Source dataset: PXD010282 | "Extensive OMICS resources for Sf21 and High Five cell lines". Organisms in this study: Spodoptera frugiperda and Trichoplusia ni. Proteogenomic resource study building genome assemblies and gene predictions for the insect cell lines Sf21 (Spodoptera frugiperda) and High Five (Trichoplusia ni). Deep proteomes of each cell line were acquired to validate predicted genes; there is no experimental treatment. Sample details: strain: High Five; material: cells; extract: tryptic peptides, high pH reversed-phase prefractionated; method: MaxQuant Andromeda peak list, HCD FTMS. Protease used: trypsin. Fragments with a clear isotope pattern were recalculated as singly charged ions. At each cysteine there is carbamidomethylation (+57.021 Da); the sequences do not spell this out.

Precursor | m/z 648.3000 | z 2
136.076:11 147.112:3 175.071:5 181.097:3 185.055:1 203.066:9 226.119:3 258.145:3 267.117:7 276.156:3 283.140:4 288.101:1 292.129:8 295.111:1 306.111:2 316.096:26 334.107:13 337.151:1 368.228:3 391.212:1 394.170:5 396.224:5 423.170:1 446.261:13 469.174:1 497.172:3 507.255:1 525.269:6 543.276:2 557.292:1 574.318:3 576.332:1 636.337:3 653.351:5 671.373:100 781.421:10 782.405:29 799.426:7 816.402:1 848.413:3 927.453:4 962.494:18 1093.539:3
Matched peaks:
147.112: y1+ +K
276.156: y2+ +E
446.261: y4+ +GL
574.318: y5+ +Q
671.373: y6+ +P
799.426: y7+ +Q
962.494: y8+ +Y
1093.539: y9+ +M
203.066: b2+ +DS
334.107: b3+ +M
497.172: b4+ +Y
258.145: y2-H2O+
557.292: y5-NH3+
781.421: y7-H2O+
782.405: y7-NH3+
391.212: y7-H2O++
185.055: b2-H2O+
316.096: b3-H2O+
175.071: a2+
306.111: a3+
469.174: a4+
226.119: QP internal
267.117: MY-CO internal
283.140: PQG internal
292.129: YQ internal
295.111: MY internal
396.224: PQGL internal
423.170: MYQ internal
525.269: PQGLE internal
136.076: imm(Y)
Match: DSMYQPQGLEK (99%)
Modifications: none
Precursor error: -0.7 ppm
Share of listed intensity explained: 90%
Bond coverage: 8 of 10
Source protein: Protein ABHD16A isoform X1 (LOC113499751, A0A7E5W6I0)
Organism: Trichoplusia ni
Order not shown by the fragments: D1-S2, G8-L9